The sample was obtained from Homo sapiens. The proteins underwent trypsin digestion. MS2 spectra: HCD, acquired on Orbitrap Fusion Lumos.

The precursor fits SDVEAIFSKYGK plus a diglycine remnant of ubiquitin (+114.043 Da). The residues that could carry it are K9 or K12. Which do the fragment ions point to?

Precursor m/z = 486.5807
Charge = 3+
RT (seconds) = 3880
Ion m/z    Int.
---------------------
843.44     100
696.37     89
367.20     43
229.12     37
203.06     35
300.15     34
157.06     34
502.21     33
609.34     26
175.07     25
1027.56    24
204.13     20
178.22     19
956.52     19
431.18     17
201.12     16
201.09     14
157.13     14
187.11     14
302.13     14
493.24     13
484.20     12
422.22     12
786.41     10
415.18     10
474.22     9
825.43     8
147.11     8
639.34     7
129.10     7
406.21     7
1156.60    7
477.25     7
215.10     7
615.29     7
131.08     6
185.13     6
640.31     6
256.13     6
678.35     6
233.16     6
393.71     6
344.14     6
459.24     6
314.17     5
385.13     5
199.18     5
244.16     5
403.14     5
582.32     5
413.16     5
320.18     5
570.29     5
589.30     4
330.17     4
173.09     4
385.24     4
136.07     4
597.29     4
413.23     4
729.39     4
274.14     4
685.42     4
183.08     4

The answer is K9, corresponding to SDVEAIFSK[GG]YGK. Checked against y1 at 147.11, y2 at 204.13 and y3 at 367.20: K9 fits, no fit for K12.

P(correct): 0.99
Fragment annotation:
  843.44 y6
  696.37 y5
  367.20 y3
  229.12 internal VE
  203.06 b2
  300.15 internal VEA
  502.21 b5
  609.34 y4
  175.07 a2
  1027.56 y8
  204.13 y2
  956.52 y7
  431.18 b4
  201.12 internal VE-CO
  201.09 internal EA
  157.13 internal AI-CO
  187.11 y2-NH3
  302.13 b3
  493.24 internal SK[GG]Y
  484.20 b5-H2O
  422.22 y6(2+)
  415.18 internal DVEA
  474.22 a5
  825.43 y6-H2O
  147.11 y1
  129.10 y1-H2O
  406.21 internal K[GG]Y
  1156.60 y9
  477.25 internal FSK[GG]
  215.10 internal DV
  615.29 b6
  185.13 internal AI
  640.31 internal FSK[GG]Y
  678.35 y5-H2O
  344.14 internal DVE
  459.24 internal FSK[GG]-H2O
  314.17 internal EAI
  413.16 b4-H2O
  570.29 y9-NH3(2+)
  330.17 internal SK[GG]
  173.09 internal EA-CO
  136.07 Imm-Y
  597.29 b6-H2O
  274.14 a3
  183.08 internal EA-H2O